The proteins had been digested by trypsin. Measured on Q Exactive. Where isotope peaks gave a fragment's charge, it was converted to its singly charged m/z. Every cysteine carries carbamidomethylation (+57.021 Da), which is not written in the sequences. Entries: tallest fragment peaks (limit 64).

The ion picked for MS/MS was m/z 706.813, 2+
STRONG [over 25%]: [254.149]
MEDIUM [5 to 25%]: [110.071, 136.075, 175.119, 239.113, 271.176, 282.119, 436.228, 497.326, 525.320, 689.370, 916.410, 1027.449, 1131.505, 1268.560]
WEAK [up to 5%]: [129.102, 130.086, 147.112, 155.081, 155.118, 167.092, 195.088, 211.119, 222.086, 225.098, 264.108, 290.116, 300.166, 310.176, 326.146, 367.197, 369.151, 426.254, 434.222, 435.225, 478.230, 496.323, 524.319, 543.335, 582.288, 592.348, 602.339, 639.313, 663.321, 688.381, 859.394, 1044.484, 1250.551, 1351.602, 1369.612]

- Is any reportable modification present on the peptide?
  Yes. Modification entry: carbamylation on the N-terminus.

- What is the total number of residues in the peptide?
  13 residues in total.

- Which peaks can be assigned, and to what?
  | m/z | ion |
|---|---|
| 110.07 | imm(H) |
| 129.10 | y1-H2O |
| 130.09 | y1-NH3 |
| 136.08 | imm(Y) |
| 147.11 | y1 |
| 264.11 | b2-H2O |
| 282.12 | b2 |
| 310.18 | y2 |
| 367.20 | y3 |
| 369.15 | b3 |
| 478.23 | y4-NH3 |
| 582.29 | y5 |
| 639.31 | y6 |
| 859.39 | y8 |
| 916.41 | y9 |
| 1027.45 | y10-NH3 |
| 1131.51 | y11 |
| 1250.55 | y12-H2O |
| 1268.56 | y12 |

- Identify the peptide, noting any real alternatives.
  [Carbamyl]-THSQGGYGSQGYK
Probability: 90%
Runners-up: n/a

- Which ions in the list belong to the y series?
  y1, y2, y3, y5, y6, y8, y9, y11 and y12.

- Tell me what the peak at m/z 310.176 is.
  The annotation at m/z 310.176 is y2, which stands for the last 2 residues (YK), charge 1+.